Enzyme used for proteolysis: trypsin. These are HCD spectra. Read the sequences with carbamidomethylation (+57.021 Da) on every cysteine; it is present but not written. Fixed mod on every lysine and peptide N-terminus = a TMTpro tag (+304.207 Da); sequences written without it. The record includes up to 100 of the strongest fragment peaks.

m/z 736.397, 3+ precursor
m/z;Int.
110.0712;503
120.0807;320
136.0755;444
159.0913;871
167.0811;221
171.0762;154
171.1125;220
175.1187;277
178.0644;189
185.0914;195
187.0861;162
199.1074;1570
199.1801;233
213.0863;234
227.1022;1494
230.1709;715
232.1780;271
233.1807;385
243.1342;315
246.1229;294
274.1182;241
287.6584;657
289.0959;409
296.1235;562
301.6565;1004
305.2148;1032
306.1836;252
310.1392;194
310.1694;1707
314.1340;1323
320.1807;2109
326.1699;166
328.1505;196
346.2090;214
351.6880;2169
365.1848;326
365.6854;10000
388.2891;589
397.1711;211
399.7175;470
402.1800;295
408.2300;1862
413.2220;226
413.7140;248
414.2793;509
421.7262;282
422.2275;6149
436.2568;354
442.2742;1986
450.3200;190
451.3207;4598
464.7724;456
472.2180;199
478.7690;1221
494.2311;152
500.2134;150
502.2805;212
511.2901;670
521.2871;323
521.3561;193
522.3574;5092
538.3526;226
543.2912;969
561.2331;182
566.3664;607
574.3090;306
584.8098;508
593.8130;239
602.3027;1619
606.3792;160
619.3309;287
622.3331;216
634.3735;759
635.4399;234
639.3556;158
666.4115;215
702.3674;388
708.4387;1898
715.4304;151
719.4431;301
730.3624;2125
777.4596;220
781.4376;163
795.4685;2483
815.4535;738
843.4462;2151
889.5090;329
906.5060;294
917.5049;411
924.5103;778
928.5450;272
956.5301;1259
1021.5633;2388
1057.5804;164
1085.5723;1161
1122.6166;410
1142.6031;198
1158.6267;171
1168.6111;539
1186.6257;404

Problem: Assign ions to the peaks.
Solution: 451.3207 y1 +K | 522.3574 y2 +A | 708.4387 y3 +W | 795.4685 y4 +S | 924.5103 y5 +E | 1021.5633 y6 +P | 511.2901 y6^2 | 1122.6166 y7 +T | 442.2742 b1 +H | 602.3027 b2 +C | 301.6565 b2^2 | 730.3624 b3 +Q | 365.6854 b3^2 | 843.4462 b4 +L | 422.2275 b4^2 | 956.5301 b5 +L | 478.7690 b5^2 | 1085.5723 b6 +E | 543.2912 b6^2 | 1186.6257 b7 +T | 593.8130 b7^2 | 346.2090 y3-NH3^2 | 777.4596 y4-H2O | 906.5060 y5-H2O | 502.2805 y6-H2O^2 | 413.2220 b4-H2O^2 | 413.7140 b4-NH3^2 | 1168.6111 b7-H2O | 584.8098 b7-H2O^2 | 414.2793 a1 | 574.3090 a2 | 702.3674 a3 | 815.4535 a4 | 1057.5804 a6 | 1158.6267 a7 | 171.1125 internal TP-CO | 199.1074 internal TP | 227.1022 internal PE | 243.1342 internal LE | 246.1229 internal SW-CO | 274.1182 internal SW | 289.0959 internal CQ | 296.1235 internal PES-H2O | 310.1392 internal ETP-H2O | 314.1340 internal PES | 328.1505 internal ETP | 402.1800 internal CQL | 500.2134 internal PESW | 110.0712 Imm-H | 159.0913 Imm-W | 305.2148 cleaved tag

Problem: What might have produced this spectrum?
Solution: HCQLLETPESWAK
Posterior probability: 0.99

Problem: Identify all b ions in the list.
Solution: b1, b2, b3, b4, b5, b6 and b7.

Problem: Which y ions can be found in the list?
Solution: y1, y2, y3, y4, y5, y6 and y7.

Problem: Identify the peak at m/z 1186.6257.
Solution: The signal at m/z 1186.6257 corresponds to b7, namely the first 7 residues (HCQLLET), charge 1+.